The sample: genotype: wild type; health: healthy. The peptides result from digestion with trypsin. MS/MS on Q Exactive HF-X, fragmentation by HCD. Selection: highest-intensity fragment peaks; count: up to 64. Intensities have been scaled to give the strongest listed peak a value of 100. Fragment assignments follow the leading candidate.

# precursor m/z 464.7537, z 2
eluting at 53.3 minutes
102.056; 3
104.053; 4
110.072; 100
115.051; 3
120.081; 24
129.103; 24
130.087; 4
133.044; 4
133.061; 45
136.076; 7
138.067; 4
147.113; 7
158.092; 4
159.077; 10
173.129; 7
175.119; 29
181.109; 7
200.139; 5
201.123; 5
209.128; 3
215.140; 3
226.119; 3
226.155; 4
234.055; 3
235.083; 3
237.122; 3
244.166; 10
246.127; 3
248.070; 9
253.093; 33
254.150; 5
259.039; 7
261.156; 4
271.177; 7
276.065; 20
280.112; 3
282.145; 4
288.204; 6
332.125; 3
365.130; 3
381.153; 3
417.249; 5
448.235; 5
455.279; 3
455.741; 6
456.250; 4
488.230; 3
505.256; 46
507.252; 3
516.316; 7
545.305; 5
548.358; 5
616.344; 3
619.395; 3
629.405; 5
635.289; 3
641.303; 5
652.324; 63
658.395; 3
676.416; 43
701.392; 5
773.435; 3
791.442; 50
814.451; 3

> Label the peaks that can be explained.
175.12 y1, 288.20 y2, 548.36 y4, 619.40 y5, 676.42 y6, 791.44 y7, 253.09 b2, 381.15 b4, 641.30 b6, 158.09 y1-NH3, 271.18 y2-NH3, 773.44 y7-H2O, 235.08 b2-H2O, 110.07 imm. H, 120.08 imm. F

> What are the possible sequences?
HDGAFLIR
Conf.: 99%

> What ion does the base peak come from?
The ion observed at m/z 110.072 is imm. H. It represents the immonium ion of histidine.

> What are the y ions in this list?
y1, y2, y4, y5, y6 and y7.

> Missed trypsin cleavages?
No missed sites.

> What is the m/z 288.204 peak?
The ion observed at m/z 288.204 is y2. It represents the last 2 residues (IR), charge 1+.